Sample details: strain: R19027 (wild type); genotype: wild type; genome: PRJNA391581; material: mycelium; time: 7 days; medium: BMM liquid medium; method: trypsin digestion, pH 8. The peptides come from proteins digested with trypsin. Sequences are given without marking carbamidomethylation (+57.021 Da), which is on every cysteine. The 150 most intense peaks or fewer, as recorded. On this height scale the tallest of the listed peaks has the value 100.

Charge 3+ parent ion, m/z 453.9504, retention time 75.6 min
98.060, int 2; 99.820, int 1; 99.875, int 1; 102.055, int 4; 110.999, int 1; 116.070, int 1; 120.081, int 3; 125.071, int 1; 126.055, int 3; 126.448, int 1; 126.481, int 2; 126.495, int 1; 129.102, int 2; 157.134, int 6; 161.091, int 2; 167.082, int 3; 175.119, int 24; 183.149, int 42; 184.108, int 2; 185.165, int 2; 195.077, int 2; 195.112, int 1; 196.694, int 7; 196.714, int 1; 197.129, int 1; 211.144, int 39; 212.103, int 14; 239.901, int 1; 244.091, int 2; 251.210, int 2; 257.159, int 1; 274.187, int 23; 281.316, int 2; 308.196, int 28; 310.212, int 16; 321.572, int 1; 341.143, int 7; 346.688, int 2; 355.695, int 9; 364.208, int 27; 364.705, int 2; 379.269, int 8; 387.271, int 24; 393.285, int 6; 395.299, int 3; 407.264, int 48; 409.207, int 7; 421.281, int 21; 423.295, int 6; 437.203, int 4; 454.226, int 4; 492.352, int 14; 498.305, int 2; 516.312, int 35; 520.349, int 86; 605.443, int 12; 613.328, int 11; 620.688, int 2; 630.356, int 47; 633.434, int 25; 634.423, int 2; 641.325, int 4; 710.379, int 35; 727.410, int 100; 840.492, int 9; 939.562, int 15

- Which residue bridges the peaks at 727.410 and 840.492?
  Peak-to-peak difference 113.082; matches leucine or isoleucine (L/I), residue mass 113.084.

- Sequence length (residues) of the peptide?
  Length: 12 residues.

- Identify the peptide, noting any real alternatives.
  #1 LPPIVLPNEIVR: 99%

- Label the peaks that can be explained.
  175.119 (y1); 274.187 (y2); 387.271 (y3); 516.312 (y4); 630.356 (y5); 727.410 (y6); 364.208 (y6 2+); 840.492 (y7); 939.562 (y8); 211.144 (b2); 308.196 (b3); 421.281 (b4); 520.349 (b5); 633.434 (b6); 257.159 (y2-NH3); 498.305 (y4-H2O); 613.328 (y5-NH3); 710.379 (y6-NH3); 355.695 (y6-NH3 2+); 183.149 (a2); 393.285 (a4); 492.352 (a5); 184.108 (int PN-CO); 195.112 (int PP); 212.103 (int PN); 244.091 (int NE); 310.212 (int PIV); 341.143 (int PNE); 407.264 (int PPIV); 423.295 (int PIVL); 454.226 (int LPNE); 102.055 (immonium E)

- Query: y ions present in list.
  y1, y2, y3, y4, y5, y6, y7 and y8.

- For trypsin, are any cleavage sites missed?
  There are none.

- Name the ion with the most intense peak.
  mz=727.410; ion=y6; description=the last 6 residues (PNEIVR), charge 1+